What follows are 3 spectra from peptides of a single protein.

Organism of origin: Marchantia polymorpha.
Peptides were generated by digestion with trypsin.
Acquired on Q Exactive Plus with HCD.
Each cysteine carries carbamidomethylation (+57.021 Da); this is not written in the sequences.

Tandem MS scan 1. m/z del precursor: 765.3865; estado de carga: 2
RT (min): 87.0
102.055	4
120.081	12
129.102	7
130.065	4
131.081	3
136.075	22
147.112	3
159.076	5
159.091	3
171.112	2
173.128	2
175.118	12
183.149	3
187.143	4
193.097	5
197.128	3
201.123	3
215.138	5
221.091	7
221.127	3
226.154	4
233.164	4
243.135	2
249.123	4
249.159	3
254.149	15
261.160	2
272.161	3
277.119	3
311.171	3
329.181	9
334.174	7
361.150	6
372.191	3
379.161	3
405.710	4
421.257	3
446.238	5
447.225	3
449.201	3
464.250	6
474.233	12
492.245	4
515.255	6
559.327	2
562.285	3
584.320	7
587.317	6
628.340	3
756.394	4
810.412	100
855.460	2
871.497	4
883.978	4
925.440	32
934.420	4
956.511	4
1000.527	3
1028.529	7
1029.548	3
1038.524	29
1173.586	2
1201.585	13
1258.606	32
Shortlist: {"GTIGYLDPEYFVR": "99%"}
Annotated peaks:
  102.055 E immonium
  120.081 F immonium
  131.081 a2+
  136.075 Y immonium
  159.076 b2+
  171.112 internal IG
  175.118 y1+
  187.143 internal TI-CO
  193.097 internal GY-CO
  197.128 internal TI-H2O
  215.138 internal TI
  221.091 internal GY
  254.149 b3-H2O+
  272.161 b3+
  311.171 b4-H2O+
  329.181 b4+
  334.174 internal IGY
  405.710 y6++
  421.257 y3+
  449.201 internal GYLD
  464.250 a5+
  474.233 b5-H2O+
  492.245 b5+
  584.320 y4+
  587.317 b6-H2O+
  810.412 y6+
  925.440 y7+
  1038.524 y8+
  1201.585 y9+
  1258.606 y10+

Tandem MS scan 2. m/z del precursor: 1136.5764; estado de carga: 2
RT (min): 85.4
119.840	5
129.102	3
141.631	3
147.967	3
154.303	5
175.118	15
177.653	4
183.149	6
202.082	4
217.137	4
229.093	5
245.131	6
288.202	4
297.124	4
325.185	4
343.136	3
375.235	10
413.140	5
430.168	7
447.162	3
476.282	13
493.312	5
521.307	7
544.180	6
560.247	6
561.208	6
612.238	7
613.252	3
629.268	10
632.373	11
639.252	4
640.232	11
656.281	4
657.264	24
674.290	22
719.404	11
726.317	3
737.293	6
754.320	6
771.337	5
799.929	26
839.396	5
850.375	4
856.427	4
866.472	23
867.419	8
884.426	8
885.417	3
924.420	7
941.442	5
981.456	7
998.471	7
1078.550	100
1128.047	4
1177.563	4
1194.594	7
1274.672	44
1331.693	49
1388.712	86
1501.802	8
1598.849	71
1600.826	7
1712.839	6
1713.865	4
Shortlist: {"IMSNNNPIGGPVPDFSGVTSIR": "99%"}
Annotated peaks:
  175.118 y1+
  202.082 internal SN
  217.137 a2+
  229.093 internal NN
  245.131 b2+
  288.202 y2+
  325.185 internal NPI
  343.136 internal NNN
  375.235 y3+
  430.168 internal SNNN
  447.162 internal MSNN
  476.282 y4+
  521.307 internal PIGGPV
  560.247 b5+
  632.373 y6+
  656.281 b6-H2O+
  657.264 b6-NH3+
  674.290 b6+
  719.404 y7+
  754.320 b7-NH3+
  771.337 b7+
  799.929 y16++
  856.427 a8+
  866.472 y8+
  884.426 b8+
  924.420 b9-NH3+
  941.442 b9+
  998.471 b10+
  1078.550 y10+
  1128.047 p-NH3++
  1177.563 b12-NH3+
  1194.594 b12+
  1274.672 y12+
  1331.693 y13+
  1388.712 y14+
  1501.802 y15+
  1598.849 y16+

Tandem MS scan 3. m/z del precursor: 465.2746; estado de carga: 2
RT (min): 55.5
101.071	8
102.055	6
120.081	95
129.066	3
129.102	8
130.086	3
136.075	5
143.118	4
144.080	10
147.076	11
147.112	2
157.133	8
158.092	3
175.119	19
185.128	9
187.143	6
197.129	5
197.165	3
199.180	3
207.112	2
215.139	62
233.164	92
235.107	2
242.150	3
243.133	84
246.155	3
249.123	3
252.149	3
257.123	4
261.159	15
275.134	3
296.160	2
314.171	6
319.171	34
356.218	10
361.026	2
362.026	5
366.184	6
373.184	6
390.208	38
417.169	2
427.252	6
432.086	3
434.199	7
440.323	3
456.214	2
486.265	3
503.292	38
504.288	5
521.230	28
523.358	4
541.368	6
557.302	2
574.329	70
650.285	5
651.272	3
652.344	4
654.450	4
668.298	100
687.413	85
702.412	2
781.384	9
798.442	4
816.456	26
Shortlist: {"IEIAIGSAR": "99%"}
Annotated peaks:
  102.055 E immonium
  157.133 internal IA-CO
  158.092 y1-NH3+
  175.119 y1+
  185.128 internal IA
  215.139 a2+
  242.150 internal AIG
  243.133 b2+
  246.155 y2+
  252.149 y5++
  296.160 internal EIA-H2O
  314.171 internal EIA
  356.218 b3+
  373.184 y4-NH3+
  390.208 y4+
  427.252 b4+
  486.265 y5-NH3+
  503.292 y5+
  557.302 y6-NH3+
  574.329 y6+
  687.413 y7+
  798.442 y8-H2O+
  816.456 y8+

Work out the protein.
Protein kinase domain-containing protein (AXG93_2865s1050, A0A176W6P8).

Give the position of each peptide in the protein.
IMSNNNPIGGPVPDFSGVTSIR (160-181), IEIAIGSAR (690-698), GTIGYLDPEYFVR (762-774).

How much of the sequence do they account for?
44 of 940 residues (5%).